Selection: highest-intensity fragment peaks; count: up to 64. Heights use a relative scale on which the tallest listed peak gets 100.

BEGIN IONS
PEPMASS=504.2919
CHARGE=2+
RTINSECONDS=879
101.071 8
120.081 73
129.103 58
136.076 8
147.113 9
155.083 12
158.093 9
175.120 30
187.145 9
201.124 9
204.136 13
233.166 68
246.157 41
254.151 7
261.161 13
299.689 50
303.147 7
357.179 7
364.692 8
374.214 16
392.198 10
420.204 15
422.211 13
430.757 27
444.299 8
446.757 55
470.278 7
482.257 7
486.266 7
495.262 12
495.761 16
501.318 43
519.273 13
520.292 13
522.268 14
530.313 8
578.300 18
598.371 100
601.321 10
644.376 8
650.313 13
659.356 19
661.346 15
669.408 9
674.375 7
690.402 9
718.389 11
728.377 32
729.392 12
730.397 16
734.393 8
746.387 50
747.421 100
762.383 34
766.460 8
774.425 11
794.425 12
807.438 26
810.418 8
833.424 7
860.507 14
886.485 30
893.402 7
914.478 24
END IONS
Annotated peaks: 147.113 (y1) | 392.198 (y3) | 520.292 (y4) | 690.402 (y6) | 747.421 (y7) | 374.214 (y7++) | 860.507 (y8) | 430.757 (y8++) | 261.161 (b2) | 129.103 (y1-H2O) | 730.397 (y7-NH3) | 470.278 (b5-H2O) | 598.371 (b6-H2O) | 299.689 (b6-H2O++) | 233.166 (a2) | 120.081 (Imm-F)
Interpretation: FLGGIKNMK
How sure: firm, 99%
Modified residues: none | Monoisotopic mass: 1006.5634 Da | Explained intensity: 43% | Bonds covered: 6 of 8 | Source protein: Small ribosomal subunit protein uS2 (rpsB, A0A8S0Y3Y4) | Species: Acididesulfobacillus acetoxydans | Precursor neutral mass: 1006.569 Da | Residues whose order the peaks leave open: G4-I5, N7-M8
Likely co-fragmented peptide: YRPIESPAPGVVAR (3+, m/z 504.62): 175.120 (y1) | 246.157 (y2) | 501.318 (y5) | 530.313 (b4) | 659.356 (b5) | 669.408 (y7) | 746.387 (b6) | 766.460 (y8) | 914.478 (b8)

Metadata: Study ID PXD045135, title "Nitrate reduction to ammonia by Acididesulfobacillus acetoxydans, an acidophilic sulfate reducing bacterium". Origin (species): Acididesulfobacillus acetoxydans. The sample: strain: DSM 29876; material: cells; medium: anoxic basal medium with glycerol and yeast extract; time: mid-exponential phase; treatment: nitrate as electron acceptor (20 mM nitrate). Enzyme used for proteolysis: trypsin. The spectra come from Orbitrap Exploris 480, and fragmentation was by HCD.